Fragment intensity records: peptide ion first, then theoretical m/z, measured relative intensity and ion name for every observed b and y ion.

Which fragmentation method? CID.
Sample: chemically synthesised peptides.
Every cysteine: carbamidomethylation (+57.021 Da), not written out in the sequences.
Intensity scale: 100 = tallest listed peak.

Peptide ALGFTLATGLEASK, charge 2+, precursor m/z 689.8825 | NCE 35
BEGIN PEAKS
    234.14,8 = y2
    242.15,8 = b3
    305.18,12 = y3
    353.19,1 = y7++
    388.71,2 = y8++
    389.22,13 = b4
    434.22,19 = y4
    445.25,6 = y9++
    490.27,20 = b5
    495.78,3 = y10++
    547.31,14 = y5
    569.31,7 = y11++
    597.82,12 = y12++
    603.35,38 = b6
    604.33,86 = y6
    654.36,15 = y13++
    674.39,40 = b7
    705.38,73 = y7
    775.43,28 = b8
    776.41,100 = y8
    832.46,9 = b9
    889.50,60 = y9
    945.54,14 = b10
    990.55,86 = y10
    1074.58,21 = b11
    1137.61,11 = y11
    1145.62,13 = b12
    1194.64,37 = y12
    1232.65,8 = b13
END PEAKS

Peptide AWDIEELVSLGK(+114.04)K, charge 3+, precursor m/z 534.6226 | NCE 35
BEGIN PEAKS
    258.12,10 = b2
    323.70,2 = y5++
    373.15,5 = b3
    389.25,1 = y2
    429.77,2 = y7++
    446.27,13 = y3
    486.23,1 = b4
    559.36,7 = y4
    615.28,11 = b5
    646.39,12 = y5
    672.87,100 = y11++
    744.32,4 = b6
    745.46,4 = y6
    765.91,4 = y12++
    857.40,6 = b7
    858.54,3 = y7
    956.47,1 = b8
END PEAKS

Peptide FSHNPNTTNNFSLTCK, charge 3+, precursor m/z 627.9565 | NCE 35
BEGIN PEAKS
    307.14,7 = y2
    349.16,2 = b6++
    372.17,4 = b3
    378.19,4 = y6++
    399.68,4 = b7++
    408.19,20 = y3
    435.21,4 = y7++
    450.20,11 = b8++
    486.21,11 = b4
    492.23,11 = y8++
    507.23,11 = b9++
    521.28,24 = y4
    542.76,13 = y9++
    564.25,18 = b10++
    583.26,5 = b5
    593.28,9 = y10++
    608.31,100 = y5
    637.78,20 = b11++
    681.30,11 = b12++
    697.31,9 = b6
    698.83,11 = y12++
    737.84,7 = b13++
    755.38,42 = y6
    788.36,5 = b14++
    798.35,9 = b7
    867.90,9 = y15++
    868.38,5 = b15++
    869.42,25 = y7
    899.40,11 = b8
    983.46,31 = y8
    1013.44,4 = b9
    1084.51,5 = y9
    1127.49,4 = b10
END PEAKS

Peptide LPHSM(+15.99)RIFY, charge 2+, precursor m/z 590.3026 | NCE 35
BEGIN PEAKS
    329.15,2 = y2
    348.20,1 = b3
    426.23,1 = b7++
    442.23,3 = y3
    485.23,100 = y7++
    499.77,30 = b8++
    533.76,10 = y8++
    745.37,1 = y5
    832.40,4 = y6
    851.46,2 = b7
    969.46,2 = y7
    998.52,1 = b8
END PEAKS

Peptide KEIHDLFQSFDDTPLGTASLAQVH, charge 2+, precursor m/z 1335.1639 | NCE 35
BEGIN PEAKS
    383.20,1 = y3
    454.24,7 = y4
    508.29,6 = b4
    567.32,4 = y5
    623.31,18 = b5
    654.36,10 = y6
    655.34,3 = y13++
    725.39,8 = y7
    736.40,13 = b6
    738.34,1 = b12++
    826.44,5 = y8
    829.90,1 = y16++
    883.47,37 = b7
    893.93,1 = y17++
    922.45,3 = b16++
    967.47,1 = y18++
    996.55,4 = y10
    1008.49,2 = b18++
    1011.53,26 = b8
    1052.01,2 = b19++
    1081.52,3 = y20++
    1093.60,56 = y11
    1098.56,11 = b9
    1108.55,3 = b20++
    1144.07,7 = b21++
    1150.05,8 = y21++
    1194.65,69 = y12
    1206.60,19 = y22++
    1208.09,42 = b22++
    1245.63,16 = b10
    1257.63,100 = b23++
    1271.12,3 = y23++
    1309.67,37 = y13
    1360.65,38 = b11
    1424.70,13 = y14
    1475.68,75 = b12
    1571.77,10 = y15
    1576.73,41 = b13
    1658.80,21 = y16
    1673.78,1 = b14
    1786.86,18 = y17
    1843.89,5 = b16
    1933.93,10 = y18
    1944.93,5 = b17
END PEAKS

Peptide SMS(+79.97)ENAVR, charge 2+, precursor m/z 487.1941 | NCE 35
BEGIN PEAKS
    175.12,18 = y1
    219.08,36 = b2
    274.19,18 = y2
    294.66,2 = y5++
    345.22,18 = y3
    378.16,3 = y6++
    386.08,7 = b3
    443.68,13 = y7++
    459.27,30 = y4
    515.12,3 = b4
    588.31,16 = y5
    629.16,5 = b5
    700.20,7 = b6
    755.31,100 = y6
    799.27,6 = b7
END PEAKS

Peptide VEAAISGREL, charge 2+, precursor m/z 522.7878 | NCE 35
BEGIN PEAKS
    229.12,26 = b2
    261.14,5 = y2
    281.15,2 = y5++
    300.16,17 = b3
    337.70,2 = y6++
    371.19,26 = b4
    373.21,4 = y7++
    392.72,6 = b8++
    408.73,7 = y8++
    417.25,5 = y3
    457.24,38 = b9++
    473.25,8 = y9++
    474.27,47 = y4
    484.28,49 = b5
    561.30,100 = y5
    571.31,16 = b6
    628.33,3 = b7
    674.38,49 = y6
    745.42,21 = y7
    784.43,11 = b8
    816.46,58 = y8
    913.47,12 = b9
    945.50,2 = y9
END PEAKS

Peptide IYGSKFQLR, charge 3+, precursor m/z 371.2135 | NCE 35
BEGIN PEAKS
    277.15,13 = b2
    389.73,1 = y6++
    418.24,100 = y7++
    499.77,62 = y8++
    563.33,2 = y4
END PEAKS